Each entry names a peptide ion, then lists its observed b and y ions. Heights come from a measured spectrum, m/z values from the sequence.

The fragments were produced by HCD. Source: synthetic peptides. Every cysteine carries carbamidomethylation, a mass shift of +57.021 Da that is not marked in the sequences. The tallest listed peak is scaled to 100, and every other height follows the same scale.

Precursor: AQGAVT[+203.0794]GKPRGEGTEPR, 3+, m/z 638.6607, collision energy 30
200.103 : 25 b2
257.124 : 8 b3
272.172 : 69 y2
328.162 : 3 b4
427.230 : 2 b5
499.754 : 7 y9++
559.283 : 17 y5
592.313 : 10 y11++
744.376 : 12 y12++
745.348 : 3 y7
793.910 : 13 y13++
829.429 : 11 y14++
857.940 : 100 y15++

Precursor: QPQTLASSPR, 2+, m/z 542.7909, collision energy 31
175.119 : 3 y1
226.119 : 3 b2
272.172 : 10 y2
354.177 : 2 b3
359.204 : 12 y3
430.235 : 2 y8++
446.236 : 39 y4
478.762 : 7 y9++
517.273 : 100 y5
630.357 : 36 y6
731.405 : 30 y7
859.463 : 41 y8
956.516 : 2 y9

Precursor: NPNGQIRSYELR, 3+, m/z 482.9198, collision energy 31
175.119 : 22 y1
212.103 : 11 b2
288.203 : 52 y2
290.658 : 1 y4++
412.225 : 57 y6++
417.246 : 17 y3
468.767 : 42 y7++
532.796 : 12 y8++
561.307 : 97 y9++
580.309 : 9 y4
618.328 : 100 y10++
624.310 : 8 b6
666.855 : 28 y11++
667.341 : 36 y5

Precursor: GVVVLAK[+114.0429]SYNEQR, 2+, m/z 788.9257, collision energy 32
157.097 : 18 b2
175.119 : 17 y1
256.166 : 94 b3
303.178 : 14 y2
355.234 : 33 b4
432.220 : 6 y3
468.318 : 8 b5
519.752 : 8 y7++
539.355 : 5 b6
546.263 : 19 y4
555.270 : 10 y8++
611.812 : 11 y9++
661.347 : 3 y10++
709.326 : 23 y5
710.881 : 3 y11++
781.493 : 5 b7
796.358 : 83 y6
1038.496 : 58 y7
1109.533 : 100 y8
1222.617 : 82 y9
1321.686 : 28 y10
1420.754 : 3 y11

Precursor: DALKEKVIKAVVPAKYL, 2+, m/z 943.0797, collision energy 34
132.102 : 7 y1
187.071 : 22 b2
295.165 : 15 y2
300.155 : 15 b3
423.260 : 44 y3
428.250 : 14 b4
494.297 : 11 y4
548.840 : 12 b10++
557.293 : 52 b5
591.350 : 100 y5
647.908 : 12 b12++
685.388 : 25 b6
690.419 : 14 y6
784.456 : 50 b7
877.532 : 17 b16++
897.540 : 33 b8
1096.672 : 22 b10
1101.703 : 11 y10
1195.741 : 45 b11
1294.809 : 57 b12

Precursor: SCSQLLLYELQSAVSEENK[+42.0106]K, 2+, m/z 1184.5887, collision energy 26
147.113 : 5 y1
248.070 : 20 b2
317.218 : 13 y2
431.261 : 24 y3
463.161 : 24 b4
560.304 : 23 y4
576.245 : 59 b5
689.329 : 73 b6
776.378 : 100 y6
802.413 : 48 b7
875.447 : 44 y7
946.484 : 34 y8
965.476 : 25 b8
1033.516 : 82 y9
1094.519 : 29 b9
1161.575 : 52 y10
1207.603 : 17 b10
1274.659 : 60 y11
1335.661 : 12 b11
1403.701 : 64 y12
1566.765 : 82 y13
1679.849 : 49 y14
1792.933 : 18 y15

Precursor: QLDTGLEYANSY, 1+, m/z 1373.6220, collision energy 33
182.081 : 14 y1
242.150 : 55 b2
269.113 : 18 y2
357.177 : 73 b3
383.156 : 23 y3
454.193 : 41 y4
458.225 : 27 b4
515.246 : 95 b5
628.330 : 82 b6
757.373 : 100 b7
920.436 : 50 b8
991.473 : 36 b9
1105.516 : 9 b10
1192.548 : 14 b11

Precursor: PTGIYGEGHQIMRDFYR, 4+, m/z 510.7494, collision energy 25
175.119 : 2 y1
199.108 : 22 b2
256.129 : 4 b3
334.173 : 1 y7+++
369.213 : 9 b4
422.545 : 7 y9+++
441.552 : 22 y10+++
444.213 : 3 y6++
456.714 : 6 b9++
480.907 : 1 b13+++
484.566 : 4 y11+++
485.251 : 4 y3
500.755 : 9 y7++
503.574 : 16 y12+++
519.249 : 2 b14+++
520.743 : 3 b10++
532.277 : 5 b5
557.928 : 61 y13+++
564.785 : 21 y8++
589.298 : 3 b6
595.623 : 10 y14+++
600.278 : 1 y4
614.630 : 100 y15+++
633.314 : 14 y9++
648.312 : 92 y16+++
661.825 : 26 y10++
718.341 : 4 b7
726.346 : 11 y11++
754.857 : 46 y12++
836.388 : 57 y13++
892.930 : 3 y14++

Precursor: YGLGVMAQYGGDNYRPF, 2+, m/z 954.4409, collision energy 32
221.092 : 29 b2
263.139 : 27 y2
334.176 : 13 b3
391.198 : 39 b4
419.240 : 18 y3
490.266 : 17 b5
582.303 : 11 y4
621.307 : 6 b6
696.346 : 56 y5
811.373 : 7 y6
868.395 : 20 y7
925.416 : 94 y8
1088.480 : 82 y9
1216.538 : 52 y10
1287.575 : 95 y11
1418.616 : 100 y12
1517.684 : 10 y13
1574.706 : 21 y14

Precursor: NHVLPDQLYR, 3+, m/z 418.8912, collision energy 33
175.119 : 39 y1
252.109 : 66 b2
281.161 : 5 b5++
338.182 : 61 y2
351.178 : 100 b3
451.266 : 45 y3
464.262 : 62 b4
561.314 : 2 b5
579.325 : 22 y4
676.341 : 6 b6
694.352 : 12 y5
791.405 : 2 y6
804.400 : 2 b7